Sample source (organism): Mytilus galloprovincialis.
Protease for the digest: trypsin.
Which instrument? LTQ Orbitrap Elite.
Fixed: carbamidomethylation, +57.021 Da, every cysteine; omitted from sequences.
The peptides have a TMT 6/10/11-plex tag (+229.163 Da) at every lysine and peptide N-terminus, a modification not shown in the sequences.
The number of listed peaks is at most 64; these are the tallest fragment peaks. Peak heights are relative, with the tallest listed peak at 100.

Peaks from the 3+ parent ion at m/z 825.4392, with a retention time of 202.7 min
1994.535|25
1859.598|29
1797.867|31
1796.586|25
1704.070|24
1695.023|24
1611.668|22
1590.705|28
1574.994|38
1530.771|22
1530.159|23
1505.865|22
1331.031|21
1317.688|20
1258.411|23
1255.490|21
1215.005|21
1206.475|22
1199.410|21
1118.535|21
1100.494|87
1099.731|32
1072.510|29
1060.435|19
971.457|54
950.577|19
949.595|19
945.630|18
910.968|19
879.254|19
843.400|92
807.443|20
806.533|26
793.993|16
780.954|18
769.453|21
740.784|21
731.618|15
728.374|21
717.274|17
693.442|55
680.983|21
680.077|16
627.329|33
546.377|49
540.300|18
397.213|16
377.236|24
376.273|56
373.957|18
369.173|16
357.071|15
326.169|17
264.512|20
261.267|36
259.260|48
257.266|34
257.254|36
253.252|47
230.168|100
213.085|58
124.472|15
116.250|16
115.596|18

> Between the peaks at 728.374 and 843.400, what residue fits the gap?
Taking the difference yields 115.026, in agreement with aspartate (D), residue mass 115.027.

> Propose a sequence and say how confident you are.
FYSTDQEVPDIGSLFGLK
How sure: secure
Also possible: n/a

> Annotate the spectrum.
cleaved tag at 230.168; int(EVP) at 326.169; y1+ at 376.273; b1+ at 377.236; b2+ at 540.300; y3+ at 546.377; b3+ at 627.329; y4+ at 693.442; b4+ at 728.374; y5+ at 806.533; y13-H2O++ at 807.443; b5+ at 843.400; y7+ at 950.577; b6+ at 971.457; a7+ at 1072.510; b7+ at 1100.494

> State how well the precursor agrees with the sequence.
Using the theoretical m/z of 825.4455, one obtains an error of -7.6 ppm.

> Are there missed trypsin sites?
No missed cleavages.

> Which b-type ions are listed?
b1, b2, b3, b4, b5, b6 and b7.

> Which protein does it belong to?
Uncharacterized protein (MGAL_10B002803, A0A8B6FW63), residues 212 to 229.